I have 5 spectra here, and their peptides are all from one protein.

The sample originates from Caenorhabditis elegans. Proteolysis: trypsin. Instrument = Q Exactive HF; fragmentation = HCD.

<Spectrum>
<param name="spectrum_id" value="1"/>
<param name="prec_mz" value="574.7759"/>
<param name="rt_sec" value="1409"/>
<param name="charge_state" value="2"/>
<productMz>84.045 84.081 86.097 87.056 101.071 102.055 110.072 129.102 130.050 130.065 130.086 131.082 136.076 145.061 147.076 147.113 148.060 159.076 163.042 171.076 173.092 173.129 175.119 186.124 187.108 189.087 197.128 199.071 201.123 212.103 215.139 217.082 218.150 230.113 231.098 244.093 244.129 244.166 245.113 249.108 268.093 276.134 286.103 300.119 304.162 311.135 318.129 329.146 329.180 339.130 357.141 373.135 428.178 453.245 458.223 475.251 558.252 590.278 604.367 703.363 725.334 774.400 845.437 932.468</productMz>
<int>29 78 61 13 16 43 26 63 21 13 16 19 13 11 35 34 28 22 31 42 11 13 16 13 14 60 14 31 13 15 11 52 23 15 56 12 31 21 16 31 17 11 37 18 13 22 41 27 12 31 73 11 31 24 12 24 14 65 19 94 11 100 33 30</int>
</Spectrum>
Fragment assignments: immonium E-H2O = 84.045, immonium K-NH3 = 84.081, immonium L/I = 86.097, immonium Q = 101.071, a(1) = 102.055, y(1)-H2O = 129.102, y(1)-NH3 = 130.086, internal-SA-CO = 131.082, y(1) = 147.113, internal-SA = 159.076, a(2) = 189.087, b(2)-H2O = 199.071, y(2)-NH3 = 201.123, internal-SAA-H2O = 212.103, b(2) = 217.082, y(2) = 218.150, internal-SAA = 230.113, internal-DQ = 244.093, b(3)-H2O = 286.103, internal-QEA-H2O = 311.135, internal-QEA = 329.146, y(3)-H2O = 329.180, b(4)-H2O = 357.141, internal-DQE = 373.135, b(5)-H2O = 428.178, y(4)-NH3 = 458.223, y(4) = 475.251, y(5) = 590.278, y(6) = 703.363, y(7) = 774.400, y(8) = 845.437, y(9) = 932.468
Shortlist:
1. ESSAALDQEAK, probability 99%

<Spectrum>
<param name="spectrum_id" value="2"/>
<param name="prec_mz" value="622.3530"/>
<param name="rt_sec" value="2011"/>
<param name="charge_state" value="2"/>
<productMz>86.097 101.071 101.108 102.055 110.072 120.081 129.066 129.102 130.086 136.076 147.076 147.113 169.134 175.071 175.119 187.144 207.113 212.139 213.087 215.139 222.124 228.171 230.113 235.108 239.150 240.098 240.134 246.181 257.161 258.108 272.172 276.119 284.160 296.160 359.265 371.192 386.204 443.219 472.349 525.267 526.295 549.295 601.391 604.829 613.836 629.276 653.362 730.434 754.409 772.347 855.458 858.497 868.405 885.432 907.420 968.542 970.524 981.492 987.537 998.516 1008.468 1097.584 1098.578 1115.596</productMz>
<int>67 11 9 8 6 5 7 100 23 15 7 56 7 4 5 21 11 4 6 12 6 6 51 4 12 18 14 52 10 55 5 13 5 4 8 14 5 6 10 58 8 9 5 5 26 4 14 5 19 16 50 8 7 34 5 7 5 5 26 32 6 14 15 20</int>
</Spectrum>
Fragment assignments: immonium L/I = 86.097, immonium Q = 101.071, a(1) = 101.108, immonium E = 102.055, y(1)-H2O = 129.102, y(1)-NH3 = 130.086, y(1) = 147.113, y(2)-H2O = 228.171, internal-QE-CO = 230.113, b(2)-H2O = 239.150, internal-QE-H2O = 240.098, b(2)-NH3 = 240.134, y(2) = 246.181, b(2) = 257.161, internal-QE = 258.108, y(3) = 359.265, b(3) = 386.204, b(7)^2+ = 443.219, y(4) = 472.349, b(9)^2+ = 549.295, y(5) = 601.391, prec-NH3^2+ = 613.836, y(6) = 730.434, b(6) = 772.347, y(7) = 858.497, b(7)-NH3 = 868.405, b(7) = 885.432, a(8) = 970.524, b(8)-NH3 = 981.492, y(8) = 987.537, b(8) = 998.516, b(9) = 1097.584, b(9) isotope = 1098.578, y(9) = 1115.596
Shortlist:
1. KQEQEELIVK, probability 90%

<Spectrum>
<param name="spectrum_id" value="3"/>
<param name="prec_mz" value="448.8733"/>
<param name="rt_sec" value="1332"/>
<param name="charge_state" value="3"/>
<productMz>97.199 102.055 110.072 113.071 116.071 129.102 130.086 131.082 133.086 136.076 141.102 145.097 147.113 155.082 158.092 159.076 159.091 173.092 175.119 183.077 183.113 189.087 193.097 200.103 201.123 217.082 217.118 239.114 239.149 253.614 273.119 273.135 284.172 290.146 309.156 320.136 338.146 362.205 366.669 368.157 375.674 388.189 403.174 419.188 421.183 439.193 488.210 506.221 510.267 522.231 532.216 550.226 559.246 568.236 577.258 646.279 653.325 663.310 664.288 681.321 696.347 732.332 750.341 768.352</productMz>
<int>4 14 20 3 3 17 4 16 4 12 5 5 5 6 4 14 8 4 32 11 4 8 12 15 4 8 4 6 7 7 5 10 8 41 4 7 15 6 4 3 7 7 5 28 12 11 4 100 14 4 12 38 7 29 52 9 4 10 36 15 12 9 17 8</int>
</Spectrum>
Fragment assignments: a(1) = 102.055, immonium H = 110.072, internal-SA-CO = 131.082, y(1)-NH3 = 158.092, internal-SA = 159.076, a(2) = 173.092, y(1) = 175.119, b(2)-H2O = 183.077, internal-LS-H2O = 183.113, internal-SE-CO = 189.087, internal-LS = 201.123, internal-SE = 217.082, internal-HT = 239.114, y(4)^2+ = 253.614, y(2)-NH3 = 273.119, y(2) = 290.146, b(3)-H2O = 320.136, b(3) = 338.146, internal-HTE = 368.157, b(7)-H2O^2+ = 375.674, y(3) = 419.188, b(4)-H2O = 421.183, b(4) = 439.193, y(4)-H2O = 488.210, y(4) = 506.221, b(5)-H2O = 550.226, y(5)-H2O = 559.246, b(5) = 568.236, y(5) = 577.258, y(6)-H2O = 646.279, a(6) = 653.325, b(6)-H2O = 663.310, y(6) = 664.288, b(6) = 681.321, b(7)-H2O = 750.341, b(7) = 768.352
Shortlist:
1. EAHTELSASEDR, probability 99%

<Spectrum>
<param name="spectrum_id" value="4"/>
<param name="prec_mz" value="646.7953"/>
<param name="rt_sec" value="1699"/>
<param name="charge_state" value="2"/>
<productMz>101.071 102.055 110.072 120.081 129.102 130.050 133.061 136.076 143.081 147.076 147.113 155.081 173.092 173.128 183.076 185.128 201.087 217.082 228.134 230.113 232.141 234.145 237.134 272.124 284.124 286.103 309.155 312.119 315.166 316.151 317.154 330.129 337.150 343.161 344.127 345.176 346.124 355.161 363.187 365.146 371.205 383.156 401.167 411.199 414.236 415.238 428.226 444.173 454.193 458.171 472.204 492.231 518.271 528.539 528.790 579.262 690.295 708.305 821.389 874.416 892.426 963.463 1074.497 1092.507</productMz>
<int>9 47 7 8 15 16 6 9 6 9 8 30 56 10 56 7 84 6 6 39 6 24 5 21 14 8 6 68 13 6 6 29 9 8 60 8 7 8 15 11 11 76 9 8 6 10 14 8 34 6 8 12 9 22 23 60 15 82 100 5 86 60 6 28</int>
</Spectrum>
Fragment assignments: a(1) = 102.055, y(1)-H2O = 129.102, internal-AA = 143.081, y(1) = 147.113, a(2) = 173.092, b(2)-H2O = 183.076, internal-AL = 185.128, b(2) = 201.087, internal-ES = 217.082, y(2) = 234.145, internal-AEA = 272.124, b(3)-H2O = 312.119, b(3) = 330.129, internal-AEAA = 343.161, y(3)-H2O = 345.176, internal-ESE = 346.124, y(3) = 363.187, b(4)-H2O = 383.156, b(4) = 401.167, y(7)^2+ = 411.199, b(5)-H2O = 454.193, b(5) = 472.204, y(4) = 492.231, y(5) = 579.262, y(6)-H2O = 690.295, y(6) = 708.305, y(7) = 821.389, y(8)-H2O = 874.416, y(8) = 892.426, y(9) = 963.463, y(10)-H2O = 1074.497, y(10) = 1092.507
Shortlist:
1. EAEAALESEESK, probability 99%

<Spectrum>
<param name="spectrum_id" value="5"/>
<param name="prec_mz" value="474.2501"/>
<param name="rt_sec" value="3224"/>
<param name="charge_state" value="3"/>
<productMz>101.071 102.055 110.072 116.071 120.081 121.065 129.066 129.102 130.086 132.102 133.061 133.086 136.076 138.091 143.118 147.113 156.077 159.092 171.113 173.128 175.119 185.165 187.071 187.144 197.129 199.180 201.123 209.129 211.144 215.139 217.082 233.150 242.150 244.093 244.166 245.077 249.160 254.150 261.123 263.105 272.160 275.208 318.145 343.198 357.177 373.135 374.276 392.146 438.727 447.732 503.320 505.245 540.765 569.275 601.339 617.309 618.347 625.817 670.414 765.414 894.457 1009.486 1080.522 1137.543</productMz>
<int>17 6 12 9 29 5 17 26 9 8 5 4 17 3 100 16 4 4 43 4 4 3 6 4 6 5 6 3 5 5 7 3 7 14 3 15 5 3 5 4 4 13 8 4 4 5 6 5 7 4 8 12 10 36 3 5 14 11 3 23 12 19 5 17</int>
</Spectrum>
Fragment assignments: internal-GA-CO = 101.071, immonium E = 102.055, immonium F = 120.081, internal-GA = 129.066, y(1)-H2O = 129.102, y(1)-NH3 = 130.086, a(2) = 143.118, y(1) = 147.113, b(2) = 171.113, internal-AD = 187.071, internal-DE-CO = 217.082, internal-IGA = 242.150, internal-GAD = 244.093, internal-DE = 245.077, internal-FD = 263.105, y(2) = 275.208, internal-IGAD = 357.177, internal-GADE = 373.135, y(3) = 374.276, internal-DEF = 392.146, y(7)-H2O^2+ = 438.727, y(7)^2+ = 447.732, y(4) = 503.320, y(8)^2+ = 505.245, y(9)^2+ = 540.765, y(10)^2+ = 569.275, y(11)-NH3^2+ = 617.309, y(5) = 618.347, y(11)^2+ = 625.817, y(6) = 765.414, y(7) = 894.457, y(8) = 1009.486, y(9) = 1080.522, y(10) = 1137.543
Shortlist:
1. GLIGADEFDEVKK, probability 99%

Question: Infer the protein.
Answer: Myosin-2 (myo-2, P12845).